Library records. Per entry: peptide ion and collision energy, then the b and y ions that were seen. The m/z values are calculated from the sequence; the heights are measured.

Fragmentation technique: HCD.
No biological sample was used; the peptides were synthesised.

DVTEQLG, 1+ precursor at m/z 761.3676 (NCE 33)
189.123	20	y2
215.103	100	b2
316.150	92	b3
317.182	23	y3
445.193	55	b4
573.251	25	b5
686.336	25	b6

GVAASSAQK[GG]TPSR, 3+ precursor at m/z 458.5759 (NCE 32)
157.097	72	b2
175.119	14	y1
228.134	26	b3
262.151	5	y2
299.171	7	b4
351.698	3	y5++
359.204	100	y3
415.728	6	y6++
451.246	14	y7++
460.251	84	y4
494.762	12	y8++
538.278	19	y9++
573.797	11	y10++
600.304	8	b12++
609.315	16	y11++
702.389	88	y5
830.448	69	y6
901.485	56	y7
988.517	27	y8
1075.549	29	y9

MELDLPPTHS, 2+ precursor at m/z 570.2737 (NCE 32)
106.050	2	y1
243.109	8	y2
261.090	45	b2
269.635	2	y5++
326.177	2	y6++
374.174	6	b3
441.209	13	y4
489.201	12	b4
538.262	100	y5
651.346	16	y6
766.373	10	y7
879.457	16	y8
1008.500	3	y9

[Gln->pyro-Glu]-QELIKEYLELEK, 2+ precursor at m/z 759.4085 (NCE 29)
147.113	83	y1
241.082	4	b2
276.155	70	y2
354.166	74	b3
389.239	67	y3
444.229	1	b7++
467.250	37	b4
500.771	3	b8++
518.282	35	y4
526.287	74	y8++
565.292	2	b9++
582.829	33	y9++
595.345	6	b5
621.834	2	b10++
631.366	24	y5
639.371	26	y10++
703.893	1	y11++
724.388	39	b6
794.429	59	y6
887.451	18	b7
923.472	90	y7
1000.535	11	b8
1051.567	100	y8
1129.578	24	b9
1164.651	11	y9
1242.662	14	b10
1277.735	1	y10
1371.704	12	b11